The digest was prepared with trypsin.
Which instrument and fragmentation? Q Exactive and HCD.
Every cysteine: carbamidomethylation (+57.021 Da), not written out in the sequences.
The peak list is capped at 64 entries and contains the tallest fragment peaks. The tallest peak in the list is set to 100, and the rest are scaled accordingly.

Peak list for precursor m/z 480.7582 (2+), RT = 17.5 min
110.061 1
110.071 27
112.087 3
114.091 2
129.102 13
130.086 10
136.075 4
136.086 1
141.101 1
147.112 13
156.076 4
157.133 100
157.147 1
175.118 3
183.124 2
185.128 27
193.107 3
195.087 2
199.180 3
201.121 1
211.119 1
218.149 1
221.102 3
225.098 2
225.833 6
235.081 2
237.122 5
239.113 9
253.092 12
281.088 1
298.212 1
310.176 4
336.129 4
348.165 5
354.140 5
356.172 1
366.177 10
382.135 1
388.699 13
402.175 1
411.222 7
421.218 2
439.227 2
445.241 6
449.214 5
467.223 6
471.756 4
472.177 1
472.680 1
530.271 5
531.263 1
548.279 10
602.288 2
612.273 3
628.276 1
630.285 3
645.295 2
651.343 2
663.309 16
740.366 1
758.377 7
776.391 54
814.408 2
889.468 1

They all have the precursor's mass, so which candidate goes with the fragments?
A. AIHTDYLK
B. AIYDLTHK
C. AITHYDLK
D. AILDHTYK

Answer D: AILDHTYK. Matched b and y fragment ions: 7 for A, 7 for B, 7 for C and 13 for D.

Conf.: high
Assigned peaks:
110.07 imm H
129.10 y1-H2O
130.09 y1-NH3
136.08 imm Y
147.11 y1
157.13 a2
185.13 b2
211.12 internal-HT-CO
221.10 internal-HT-H2O
225.10 internal-DH-CO
239.11 internal-HT
253.09 internal-DH
298.21 b3
310.18 y2
336.13 internal-DHT-H2O
354.14 internal-DHT
366.18 internal-LDH
388.70 y6++
402.18 internal-HTY
411.22 y3
445.24 y7++
467.22 internal-LDHT
471.76 prec-H2O++
530.27 y4-H2O
548.28 y4
645.30 y5-H2O
651.34 b6
663.31 y5
758.38 y6-H2O
776.39 y6
814.41 b7
889.47 y7